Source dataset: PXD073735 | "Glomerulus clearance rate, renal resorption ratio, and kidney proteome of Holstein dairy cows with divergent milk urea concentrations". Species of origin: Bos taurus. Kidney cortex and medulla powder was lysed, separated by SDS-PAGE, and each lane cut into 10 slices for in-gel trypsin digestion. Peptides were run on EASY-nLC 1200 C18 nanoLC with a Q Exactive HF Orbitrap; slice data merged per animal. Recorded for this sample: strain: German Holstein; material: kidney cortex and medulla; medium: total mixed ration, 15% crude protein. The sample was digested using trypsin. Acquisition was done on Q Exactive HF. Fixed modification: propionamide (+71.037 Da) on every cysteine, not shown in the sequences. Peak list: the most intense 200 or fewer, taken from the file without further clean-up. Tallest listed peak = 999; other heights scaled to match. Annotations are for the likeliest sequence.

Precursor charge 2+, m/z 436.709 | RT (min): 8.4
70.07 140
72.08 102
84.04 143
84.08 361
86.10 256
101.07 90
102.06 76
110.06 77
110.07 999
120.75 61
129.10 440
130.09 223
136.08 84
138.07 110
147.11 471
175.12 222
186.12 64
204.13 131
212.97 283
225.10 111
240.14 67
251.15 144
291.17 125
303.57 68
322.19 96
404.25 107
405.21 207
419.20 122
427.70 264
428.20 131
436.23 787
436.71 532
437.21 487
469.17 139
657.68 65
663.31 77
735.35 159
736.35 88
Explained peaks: y1 at 147.11, y2 at 204.13, y3 at 291.17, y4 at 404.25, y7 at 735.35, b2 at 225.10, b4 at 469.17, y1-H2O at 129.10, y1-NH3 at 130.09, y2-H2O at 186.12, parent-H2O 2+ at 427.70, parent 2+ at 436.71, Imm-E-H2O at 84.04, Imm-K-NH3 at 84.08, Imm-L/I at 86.10, Imm-E at 102.06, Imm-H at 110.07, parent-H2O 2+ 13C at 428.20, parent 2+ 13C at 437.21, y7 13C at 736.35
Possible sequences:
  HSEDLSGK 99%
Molecular formula: C35H57N11O15 | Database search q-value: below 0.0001 | From protein: E3 ubiquitin-protein ligase RNF213 (LOC509283, A0A3Q1LV49) | Residues the ladder does not order: E3-D4